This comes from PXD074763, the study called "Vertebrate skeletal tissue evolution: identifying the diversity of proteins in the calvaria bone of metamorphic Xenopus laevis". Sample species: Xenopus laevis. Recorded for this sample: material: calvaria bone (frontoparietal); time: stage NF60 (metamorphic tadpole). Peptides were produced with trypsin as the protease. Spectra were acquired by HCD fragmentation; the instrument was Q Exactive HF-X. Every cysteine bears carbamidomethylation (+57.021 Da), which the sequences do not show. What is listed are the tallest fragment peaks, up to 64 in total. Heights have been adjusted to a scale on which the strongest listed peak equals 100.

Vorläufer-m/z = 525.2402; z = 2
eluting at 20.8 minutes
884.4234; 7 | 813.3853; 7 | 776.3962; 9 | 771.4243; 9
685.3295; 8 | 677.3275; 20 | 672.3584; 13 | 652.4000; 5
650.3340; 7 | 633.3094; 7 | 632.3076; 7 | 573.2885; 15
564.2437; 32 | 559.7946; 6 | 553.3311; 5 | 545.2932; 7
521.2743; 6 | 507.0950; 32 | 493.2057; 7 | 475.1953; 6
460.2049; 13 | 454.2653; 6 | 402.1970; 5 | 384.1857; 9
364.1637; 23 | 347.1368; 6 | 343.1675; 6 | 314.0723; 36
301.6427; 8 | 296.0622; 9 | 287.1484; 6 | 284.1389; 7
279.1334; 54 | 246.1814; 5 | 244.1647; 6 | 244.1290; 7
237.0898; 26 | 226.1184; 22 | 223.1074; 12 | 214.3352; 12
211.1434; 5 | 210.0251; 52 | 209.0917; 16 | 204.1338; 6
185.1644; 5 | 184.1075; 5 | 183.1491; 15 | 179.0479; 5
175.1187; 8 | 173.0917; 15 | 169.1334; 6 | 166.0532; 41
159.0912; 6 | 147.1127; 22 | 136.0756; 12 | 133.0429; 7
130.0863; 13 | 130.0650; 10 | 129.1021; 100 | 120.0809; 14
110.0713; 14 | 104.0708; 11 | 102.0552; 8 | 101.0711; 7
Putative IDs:
  KGDTPWQAM(+15.99) | likely
Measured neutral mass: 1048.466 Da
Labelled peaks: [(101.0711, "Imm-Q"), (102.0552, "y1-CH4SO"), (159.0912, "Imm-W"), (166.0532, "y1"), (173.0917, "y2-CH4SO"), (237.0898, "y2"), (343.1675, "b6(2+)"), (347.1368, "y3-H2O"), (384.1857, "b4-H2O"), (402.1970, "b4"), (685.3295, "b6"), (813.3853, "b7"), (884.4234, "b8")]